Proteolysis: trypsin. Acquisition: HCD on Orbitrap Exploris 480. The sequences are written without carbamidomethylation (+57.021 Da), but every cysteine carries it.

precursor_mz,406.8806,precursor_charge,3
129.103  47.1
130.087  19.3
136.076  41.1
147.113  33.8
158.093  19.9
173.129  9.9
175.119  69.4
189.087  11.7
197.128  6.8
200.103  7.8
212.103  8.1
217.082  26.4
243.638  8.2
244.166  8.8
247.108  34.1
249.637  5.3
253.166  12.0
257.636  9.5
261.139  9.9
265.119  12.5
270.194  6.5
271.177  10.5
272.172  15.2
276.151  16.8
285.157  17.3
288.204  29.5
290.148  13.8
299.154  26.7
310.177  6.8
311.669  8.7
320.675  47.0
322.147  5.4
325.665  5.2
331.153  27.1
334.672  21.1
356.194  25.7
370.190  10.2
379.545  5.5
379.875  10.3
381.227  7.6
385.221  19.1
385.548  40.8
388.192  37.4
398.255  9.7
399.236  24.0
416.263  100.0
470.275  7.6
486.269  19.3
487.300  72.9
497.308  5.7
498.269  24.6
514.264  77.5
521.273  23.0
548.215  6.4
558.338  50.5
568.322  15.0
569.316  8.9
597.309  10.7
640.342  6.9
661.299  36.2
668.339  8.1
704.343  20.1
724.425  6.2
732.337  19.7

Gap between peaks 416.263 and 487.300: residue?
The two peaks differ by 71.037; this matches alanine (A), residue mass 71.037.

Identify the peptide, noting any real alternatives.
LRDEM(ox)AAQLR
Match confidence: almost certain
Could also be: none found

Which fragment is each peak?
  175.12 y1
  288.20 y2
  416.26 y3
  487.30 y4
  558.34 y5
  270.19 b2
  385.22 b3
  514.26 b4
  257.64 b4 2+
  661.30 b5
  331.15 b5 2+
  732.34 b6
  158.09 y1-NH3
  271.18 y2-NH3
  398.26 y3-H2O
  399.24 y3-NH3
  470.28 y4-NH3
  253.17 b2-NH3
  322.15 b5-H2O 2+
  668.34 b6-CH4SO
  486.27 a4
  704.34 a6
  385.55 p-CH4SO 3+
  200.10 AQ internal
  548.22 RDEM(ox) internal

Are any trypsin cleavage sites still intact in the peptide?
Number missed: 1, directly after R2.

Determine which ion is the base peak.
Identity of m/z 416.263: y3 - the last 3 residues (QLR), charge 1+.

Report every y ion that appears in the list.
y1, y2, y3, y4 and y5.

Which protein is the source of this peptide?
Lamin Dm0 (101743323, A0A8R1WPW6), residues 377 to 386.